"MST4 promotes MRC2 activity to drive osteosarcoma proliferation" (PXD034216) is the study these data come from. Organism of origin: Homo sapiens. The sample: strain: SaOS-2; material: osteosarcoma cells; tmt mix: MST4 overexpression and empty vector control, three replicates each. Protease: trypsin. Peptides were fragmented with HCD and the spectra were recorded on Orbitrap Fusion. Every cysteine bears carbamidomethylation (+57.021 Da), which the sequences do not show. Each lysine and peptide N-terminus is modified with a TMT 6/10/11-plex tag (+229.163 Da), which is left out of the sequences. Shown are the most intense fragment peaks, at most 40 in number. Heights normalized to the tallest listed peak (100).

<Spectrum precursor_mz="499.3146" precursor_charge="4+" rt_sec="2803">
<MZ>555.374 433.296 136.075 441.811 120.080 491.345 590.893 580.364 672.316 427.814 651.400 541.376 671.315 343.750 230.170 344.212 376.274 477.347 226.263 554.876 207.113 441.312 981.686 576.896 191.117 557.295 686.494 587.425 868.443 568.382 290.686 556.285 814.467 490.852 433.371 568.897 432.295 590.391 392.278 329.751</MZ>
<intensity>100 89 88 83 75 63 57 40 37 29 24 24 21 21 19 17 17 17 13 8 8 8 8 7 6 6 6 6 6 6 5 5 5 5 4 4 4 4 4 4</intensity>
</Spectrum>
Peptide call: KVPVVQAYAFGK (prob. 0.99)
PTMs: only the fixed ones
Chemical formula: C87[13C]12H159N18[15N]3O21
Calculated mass: 1993.2333 Da
Error: -2.0 ppm
Intensity explained: 75%
Backbone bonds with an ion: 11 of 11
Protein match: 5'-nucleotidase (NT5E, P21589)
Order not shown by the fragments: none
Peak assignments:
  120.080 F immonium
  136.075 Y immonium
  230.170 cleaved tag
  290.686 y3++
  343.750 b2++
  376.274 y1+
  392.278 b3++
  433.296 y2+
  441.811 b4++
  491.345 b5++
  555.374 b6++
  580.364 y3+
  587.425 b1+
  590.893 b7++
  651.400 y4+
  686.494 b2+
  814.467 y5+
  981.686 b5+